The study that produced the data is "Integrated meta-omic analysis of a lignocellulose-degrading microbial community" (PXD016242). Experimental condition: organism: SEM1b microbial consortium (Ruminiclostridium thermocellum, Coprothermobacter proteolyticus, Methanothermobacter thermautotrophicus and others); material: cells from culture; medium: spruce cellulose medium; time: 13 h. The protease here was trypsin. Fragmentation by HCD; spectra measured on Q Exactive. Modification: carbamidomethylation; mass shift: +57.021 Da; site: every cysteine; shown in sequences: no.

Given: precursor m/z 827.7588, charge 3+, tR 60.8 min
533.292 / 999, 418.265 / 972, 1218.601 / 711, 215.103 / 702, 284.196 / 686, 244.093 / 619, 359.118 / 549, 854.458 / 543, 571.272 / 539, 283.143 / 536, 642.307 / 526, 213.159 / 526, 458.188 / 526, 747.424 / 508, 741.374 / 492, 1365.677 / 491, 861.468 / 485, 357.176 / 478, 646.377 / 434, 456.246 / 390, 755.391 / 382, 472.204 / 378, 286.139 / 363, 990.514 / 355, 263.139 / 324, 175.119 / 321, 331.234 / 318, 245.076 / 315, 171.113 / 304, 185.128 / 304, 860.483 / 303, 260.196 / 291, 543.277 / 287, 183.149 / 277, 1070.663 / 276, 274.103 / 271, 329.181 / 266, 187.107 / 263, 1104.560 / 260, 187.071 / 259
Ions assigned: internal VA (171.11), internal AL (185.13), internal DA (187.07), a2 (187.11), internal IV (213.16), b2 (215.10), internal NE (244.09), y2 (260.20), internal VY (263.14), internal N(deam)SA (274.10), internal IVA (284.20), b3 (286.14), internal NTL (329.18), y3 (331.23), internal AGDI (357.18), internal DAGD (359.12), y4 (418.27), b5 (458.19), y5 (533.29), a6 (543.28), b6 (571.27), y6 (646.38), b8 (741.37), y7 (747.42), b9 (854.46), y8 (861.47), y9 (990.51), y10 (1104.56), y11 (1218.60)
Sequence: VDAGDIVALVYFNNENTLN(deam)SALK
Certainty: 0.99
Chemical formula: C110H173N27O38
Calculated monoisotopic mass: 2480.2435 Da
Share of listed intensity explained: 76%
Bonds covered: 16 of 22
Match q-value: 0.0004
Source protein: thymidine phosphorylase (pdp, B5Y8P2)
Position in protein: 382-404
Species: Coprothermobacter proteolyticus
Measured neutral mass: 2480.255 Da
Order not fixed by the main ion series: V1-D2, G4-D5, V7-A8, V10-F12, L22-K23